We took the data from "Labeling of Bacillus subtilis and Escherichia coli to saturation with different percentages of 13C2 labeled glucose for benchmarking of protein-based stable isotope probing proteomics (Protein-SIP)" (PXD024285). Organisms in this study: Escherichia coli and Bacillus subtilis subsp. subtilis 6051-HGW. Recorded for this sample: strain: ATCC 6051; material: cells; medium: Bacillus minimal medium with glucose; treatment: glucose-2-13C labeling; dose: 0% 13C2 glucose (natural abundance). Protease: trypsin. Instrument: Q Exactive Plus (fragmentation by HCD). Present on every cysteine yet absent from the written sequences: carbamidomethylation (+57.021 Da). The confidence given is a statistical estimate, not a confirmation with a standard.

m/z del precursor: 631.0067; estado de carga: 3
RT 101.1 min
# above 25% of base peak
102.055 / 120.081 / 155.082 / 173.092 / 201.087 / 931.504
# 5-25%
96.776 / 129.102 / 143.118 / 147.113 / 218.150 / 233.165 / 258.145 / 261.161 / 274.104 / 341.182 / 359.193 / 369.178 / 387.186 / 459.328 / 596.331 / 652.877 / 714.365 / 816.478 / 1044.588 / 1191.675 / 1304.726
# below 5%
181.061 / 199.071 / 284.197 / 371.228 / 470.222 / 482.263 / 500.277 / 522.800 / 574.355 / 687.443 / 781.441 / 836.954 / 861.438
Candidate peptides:
* AEESGIIFIDEIDKIAK, 99%
Modified residues: none
Elemental formula: C85H139N19O29
Matched intensity: 80%
Bonds covered: 12 of 16
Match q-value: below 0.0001
Protein match: ATP-dependent protease ATPase subunit ClpY (clpY, P39778)
Protein's organism: Bacillus subtilis
Measured neutral mass: 1889.998 Da
Order taken from the database: A1-E2, S4-I6, K14-I15
What each peak is:
147.113: y1
218.150: y2
459.328: y4
574.355: y5
687.443: y6
816.478: y7
931.504: y8
1044.588: y9
522.800: y9 2+
1191.675: y10
596.331: y10 2+
1304.726: y11
652.877: y11 2+
781.441: y14 2+
201.087: b2
129.102: y1-H2O
836.954: y15-H2O 2+
173.092: a2
233.165: int(IF-CO)
258.145: int(SGI)
261.161: int(IF)
274.104: int(ESG)
284.197: int(GII)
371.228: int(SGII)
387.186: int(ESGI)
102.055: imm. E
120.081: imm. F